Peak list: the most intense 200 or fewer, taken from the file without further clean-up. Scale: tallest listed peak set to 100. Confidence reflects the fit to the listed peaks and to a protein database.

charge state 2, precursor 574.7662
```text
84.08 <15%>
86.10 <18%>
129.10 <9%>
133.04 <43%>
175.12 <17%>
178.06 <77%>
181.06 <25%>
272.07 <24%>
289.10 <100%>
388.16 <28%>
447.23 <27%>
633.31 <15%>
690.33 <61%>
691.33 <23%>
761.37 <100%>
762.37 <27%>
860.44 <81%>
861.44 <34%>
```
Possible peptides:
1. C[Carbamidomethyl]QVAGWGSQR [almost certain, 99%]
PTMs: carbamidomethylation on C1
Calculated mass: 1147.5193 Da
Matched intensity: 80%
Backbone bonds with an ion: 6 of 9
Taxon: Homo sapiens
Order not shown by the fragments: C1-Q2, G7-Q9
Ions assigned: 133.04 a1, 175.12 y1, 272.07 b2-NH3, 289.10 b2, 388.16 b3, 447.23 y4, 633.31 y5, 690.33 y6, 691.33 y6 isotope, 761.37 y7, 762.37 y7 isotope, 860.44 y8, 861.44 y8 isotope

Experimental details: The origin of the sample is Homo sapiens. Experimental condition: material: neutrophil extracellular trap proteins (nuclease-released); treatment: PMA (phorbol 12-myristate 13-acetate); dose: 50 nM; time: 4 h stimulation; medium: RPMI 1640 with 2% human AB serum. Proteolysis: trypsin. Spectrometer: Q Exactive.